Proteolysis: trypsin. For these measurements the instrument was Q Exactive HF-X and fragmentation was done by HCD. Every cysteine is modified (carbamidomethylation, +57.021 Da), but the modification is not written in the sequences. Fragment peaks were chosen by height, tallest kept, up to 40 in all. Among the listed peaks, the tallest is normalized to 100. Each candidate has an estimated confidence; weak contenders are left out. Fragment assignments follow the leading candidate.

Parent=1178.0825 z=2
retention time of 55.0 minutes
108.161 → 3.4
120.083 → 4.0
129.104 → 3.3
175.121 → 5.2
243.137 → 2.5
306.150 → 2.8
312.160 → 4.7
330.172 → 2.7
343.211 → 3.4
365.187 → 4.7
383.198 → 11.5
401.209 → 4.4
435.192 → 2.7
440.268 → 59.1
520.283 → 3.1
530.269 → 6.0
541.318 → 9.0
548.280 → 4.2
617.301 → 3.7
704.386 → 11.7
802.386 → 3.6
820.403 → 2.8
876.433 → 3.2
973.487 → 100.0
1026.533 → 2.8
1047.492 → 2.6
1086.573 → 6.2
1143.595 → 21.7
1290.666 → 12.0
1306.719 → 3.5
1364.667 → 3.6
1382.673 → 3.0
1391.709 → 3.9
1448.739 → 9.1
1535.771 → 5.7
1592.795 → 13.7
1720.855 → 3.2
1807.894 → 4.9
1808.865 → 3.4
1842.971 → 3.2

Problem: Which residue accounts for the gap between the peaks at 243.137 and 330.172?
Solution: Taking the difference yields 87.035, in agreement with serine (S), residue mass 87.032.

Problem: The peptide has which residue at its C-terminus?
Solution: It is arginine (R).

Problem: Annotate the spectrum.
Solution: imm F (120.083), y1 (175.121), b2 (243.137), SAF internal (306.150), b3-H2O (312.160), b3 (330.172), y3 (343.211), b4-H2O (383.198), b4 (401.209), y4 (440.268), a5 (520.283), b5-H2O (530.269), y5 (541.318), b5 (548.280), b6-H2O (617.301), y6 (704.386), b8-H2O (802.386), b8 (820.403), y8 (876.433), y9 (973.487), b11-H2O (1047.492), y10 (1086.573), y11 (1143.595), y12 (1290.666), b14-H2O (1364.667), b14 (1382.673), y13 (1391.709), y14 (1448.739), y15 (1535.771), y16 (1592.795), y17 (1720.855), y18 (1807.894)

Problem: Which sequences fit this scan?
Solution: ELSAFSQGSGTFGLPGDYTPPAR [99%]

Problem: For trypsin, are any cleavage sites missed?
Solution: No.